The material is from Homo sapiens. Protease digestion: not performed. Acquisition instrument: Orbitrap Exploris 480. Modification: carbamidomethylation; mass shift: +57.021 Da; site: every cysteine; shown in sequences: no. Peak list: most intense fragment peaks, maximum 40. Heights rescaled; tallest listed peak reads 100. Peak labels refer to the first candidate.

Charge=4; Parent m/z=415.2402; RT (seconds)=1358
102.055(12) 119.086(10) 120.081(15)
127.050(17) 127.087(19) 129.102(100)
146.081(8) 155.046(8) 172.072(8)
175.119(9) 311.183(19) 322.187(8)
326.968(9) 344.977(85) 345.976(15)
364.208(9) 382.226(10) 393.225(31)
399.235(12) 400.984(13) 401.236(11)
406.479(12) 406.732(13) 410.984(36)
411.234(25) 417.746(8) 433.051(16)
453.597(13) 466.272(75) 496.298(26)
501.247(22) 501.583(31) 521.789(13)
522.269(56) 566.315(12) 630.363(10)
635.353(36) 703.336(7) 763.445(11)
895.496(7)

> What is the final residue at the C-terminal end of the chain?
R, that is, arginine.

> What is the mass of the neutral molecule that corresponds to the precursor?
M = (m/z − 1.00728) × 4 = 1656.932 Da.

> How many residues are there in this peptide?
The peptide has 15 residues.

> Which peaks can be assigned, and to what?
175.119 is y1 +R, 322.187 is y2 +F, 393.225 is y3 +A, 522.269 is y4 +E, 635.353 is y5 +I, 763.445 is y6 +K, 382.226 is y6++, 417.746 is y7++ +A, 466.272 is y8++ +P, 311.183 is y8+++, 566.315 is y10++ +AE, 630.363 is y11++ +K, 453.597 is y12+++ +V, 496.298 is y13+++ +K, 400.984 is y14++++ +N, 172.072 is b2 +GN, 399.235 is b4 +KV, 364.208 is b7++ +KAE, 895.496 is b9 +PA, 521.789 is y9-H2O++, 155.046 is b2-NH3, 410.984 is precursor-NH3++++, 102.055 is imm(E), 120.081 is imm(F), 401.236 is y14++++ isotope, 411.234 is precursor-NH3++++ isotope

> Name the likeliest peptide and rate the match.
GNKVKAEPAKIEAFR
How sure: 99%